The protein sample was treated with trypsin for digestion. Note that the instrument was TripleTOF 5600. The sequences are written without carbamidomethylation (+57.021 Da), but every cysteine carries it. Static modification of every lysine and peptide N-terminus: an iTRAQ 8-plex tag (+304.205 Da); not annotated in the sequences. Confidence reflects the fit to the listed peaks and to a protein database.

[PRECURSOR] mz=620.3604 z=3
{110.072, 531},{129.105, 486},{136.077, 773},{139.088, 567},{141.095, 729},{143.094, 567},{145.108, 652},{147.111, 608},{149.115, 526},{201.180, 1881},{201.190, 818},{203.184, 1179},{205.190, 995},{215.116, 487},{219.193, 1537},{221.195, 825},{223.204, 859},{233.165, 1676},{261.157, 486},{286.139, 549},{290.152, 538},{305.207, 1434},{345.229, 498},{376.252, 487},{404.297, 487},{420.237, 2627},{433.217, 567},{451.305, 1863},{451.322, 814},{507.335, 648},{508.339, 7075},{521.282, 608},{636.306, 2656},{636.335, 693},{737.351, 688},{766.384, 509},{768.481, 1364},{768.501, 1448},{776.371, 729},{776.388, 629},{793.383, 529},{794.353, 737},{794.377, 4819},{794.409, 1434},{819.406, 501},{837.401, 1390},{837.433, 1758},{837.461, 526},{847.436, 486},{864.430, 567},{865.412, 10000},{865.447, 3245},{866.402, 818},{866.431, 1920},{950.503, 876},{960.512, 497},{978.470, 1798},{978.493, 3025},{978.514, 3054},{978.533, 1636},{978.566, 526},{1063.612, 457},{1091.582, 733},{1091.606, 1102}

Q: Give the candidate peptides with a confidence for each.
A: DTDTGALLFIGK, probability 99%

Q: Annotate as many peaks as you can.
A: [(233.165, "int(LF-CO)"), (261.157, "int(LF)"), (420.237, "b1"), (451.322, "y1"), (508.339, "y2"), (521.282, "b2"), (636.306, "b3"), (737.351, "b4"), (766.384, "a5"), (768.501, "y4"), (776.371, "b5-H2O"), (794.377, "b5"), (865.412, "b6"), (950.503, "a7"), (960.512, "b7-H2O"), (978.514, "b7"), (1091.582, "b8")]